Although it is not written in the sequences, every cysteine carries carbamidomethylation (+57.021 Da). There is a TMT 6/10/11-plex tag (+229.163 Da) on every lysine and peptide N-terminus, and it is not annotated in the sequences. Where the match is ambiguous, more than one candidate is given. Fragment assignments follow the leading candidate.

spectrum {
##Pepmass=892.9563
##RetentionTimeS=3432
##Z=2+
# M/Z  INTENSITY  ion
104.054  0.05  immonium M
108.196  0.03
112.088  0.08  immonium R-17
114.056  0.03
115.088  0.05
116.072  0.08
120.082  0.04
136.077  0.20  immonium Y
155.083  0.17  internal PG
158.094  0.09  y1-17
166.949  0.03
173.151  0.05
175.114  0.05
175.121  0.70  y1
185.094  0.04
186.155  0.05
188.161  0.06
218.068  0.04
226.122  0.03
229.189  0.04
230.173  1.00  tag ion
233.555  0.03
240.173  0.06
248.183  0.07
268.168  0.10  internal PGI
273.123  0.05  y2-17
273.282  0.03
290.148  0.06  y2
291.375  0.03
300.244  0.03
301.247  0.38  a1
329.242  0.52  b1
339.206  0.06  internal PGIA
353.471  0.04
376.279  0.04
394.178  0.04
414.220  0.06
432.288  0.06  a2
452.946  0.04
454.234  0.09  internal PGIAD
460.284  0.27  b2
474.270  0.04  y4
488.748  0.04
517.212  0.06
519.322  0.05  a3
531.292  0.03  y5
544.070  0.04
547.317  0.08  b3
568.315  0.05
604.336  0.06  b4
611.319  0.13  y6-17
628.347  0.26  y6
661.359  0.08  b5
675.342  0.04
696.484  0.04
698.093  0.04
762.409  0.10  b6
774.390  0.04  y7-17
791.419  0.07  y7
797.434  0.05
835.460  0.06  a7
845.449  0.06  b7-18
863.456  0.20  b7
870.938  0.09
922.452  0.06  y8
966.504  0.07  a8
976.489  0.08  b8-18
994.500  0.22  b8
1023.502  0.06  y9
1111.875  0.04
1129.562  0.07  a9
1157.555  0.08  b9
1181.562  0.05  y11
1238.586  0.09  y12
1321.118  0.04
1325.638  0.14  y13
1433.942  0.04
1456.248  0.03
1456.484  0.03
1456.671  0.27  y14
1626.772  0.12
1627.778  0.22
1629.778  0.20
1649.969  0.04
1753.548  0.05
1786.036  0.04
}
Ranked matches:
* VMSGGTTMYPGIADR | very high, 99%
Monoisotopic mass: 1783.8800 Da; Error: +10.1 ppm; Explained intensity: 73%; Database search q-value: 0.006; Source protein: Actin, alpha skeletal muscle (Acta1, P68134); Observed mass: 1783.898 Da; Termini: one end was not made by the enzyme; Order not fixed by the main ion series: I12-A13

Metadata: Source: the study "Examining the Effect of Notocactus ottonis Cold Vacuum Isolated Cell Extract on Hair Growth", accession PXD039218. The sample: organism: Mus musculus; material: skin; treatment: vehicle (propylene glycol, ethanol, water); time: 1 week; fraction: 4. Protease: trypsin. Acquired on Q Exactive with HCD.